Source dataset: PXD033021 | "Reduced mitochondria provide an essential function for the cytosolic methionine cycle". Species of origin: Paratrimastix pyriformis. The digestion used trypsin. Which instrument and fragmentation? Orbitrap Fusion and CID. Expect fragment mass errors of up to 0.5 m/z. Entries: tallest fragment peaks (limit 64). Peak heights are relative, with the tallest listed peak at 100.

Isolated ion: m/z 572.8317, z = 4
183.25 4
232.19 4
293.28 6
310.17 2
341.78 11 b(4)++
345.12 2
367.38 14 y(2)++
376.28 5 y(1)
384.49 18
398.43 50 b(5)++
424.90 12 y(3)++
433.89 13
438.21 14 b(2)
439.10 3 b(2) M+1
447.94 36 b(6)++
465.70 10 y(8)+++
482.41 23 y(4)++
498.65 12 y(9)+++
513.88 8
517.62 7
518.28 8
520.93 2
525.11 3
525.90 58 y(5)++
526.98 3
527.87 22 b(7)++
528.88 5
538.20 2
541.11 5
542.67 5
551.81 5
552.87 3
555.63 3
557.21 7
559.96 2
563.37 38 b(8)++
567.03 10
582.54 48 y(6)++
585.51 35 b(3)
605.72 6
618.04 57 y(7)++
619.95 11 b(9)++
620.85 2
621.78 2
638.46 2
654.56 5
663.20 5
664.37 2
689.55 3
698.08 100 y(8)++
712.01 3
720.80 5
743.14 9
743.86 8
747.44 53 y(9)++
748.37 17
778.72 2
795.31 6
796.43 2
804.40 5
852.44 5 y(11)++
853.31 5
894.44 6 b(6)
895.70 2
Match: (+229.16)-AHFPIVC(+57.02)AISDDK(+229.16)K(+229.16)
Probability correct: 99%
PTMs: a TMT 6/10/11-plex tag on the N-terminus, carbamidomethylation on C7, a TMT 6/10/11-plex tag on K13 and a TMT 6/10/11-plex tag on K14
Calculated monoisotopic mass: 2287.2967 Da
Precursor mass error: +0.4 ppm
Intensity explained: 74%
Bond coverage: 12 of 13
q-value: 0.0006
Protein match: 60S ribosomal protein L9 (PAPYR_7380, A0ABQ8UD58)
Position in protein: 94-107
Species: Paratrimastix pyriformis
Order not fixed by the main ion series: A1-H2